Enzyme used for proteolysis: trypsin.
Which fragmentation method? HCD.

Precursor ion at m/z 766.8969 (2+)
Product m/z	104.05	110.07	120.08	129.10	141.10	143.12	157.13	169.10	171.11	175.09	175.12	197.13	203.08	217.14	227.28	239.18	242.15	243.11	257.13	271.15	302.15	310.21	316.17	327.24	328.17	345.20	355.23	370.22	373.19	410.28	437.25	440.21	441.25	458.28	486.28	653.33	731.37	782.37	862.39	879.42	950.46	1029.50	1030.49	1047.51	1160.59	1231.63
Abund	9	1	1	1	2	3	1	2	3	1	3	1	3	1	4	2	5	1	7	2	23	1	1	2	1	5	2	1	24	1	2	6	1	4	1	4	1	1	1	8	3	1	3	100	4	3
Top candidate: GLMAIPAPESEYVR
Reliability: very strong
Modifications: none
Elemental formula: C68H109N17O21S
Explained intensity: 85%
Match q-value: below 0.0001
Neutral mass: 1531.779 Da
Residues the ladder does not order: G1-L2, S10-E11, Y12-V13
Explained peaks: 104.05 Imm-M | 141.10 int. PA-CO | 143.12 a2 | 169.10 int. PA | 171.11 b2 | 175.09 int. MA-CO | 175.12 y1 | 203.08 int. MA | 302.15 b3 | 316.17 int. LMA | 345.20 a4 | 373.19 b4 | 437.25 y3 | 440.21 y7 2+ | 458.28 a5 | 486.28 b5 | 653.33 y5 | 782.37 y6 | 862.39 y7-NH3 | 879.42 y7 | 950.46 y8 | 1029.50 y9-H2O | 1030.49 y9-NH3 | 1047.51 y9 | 1160.59 y10 | 1231.63 y11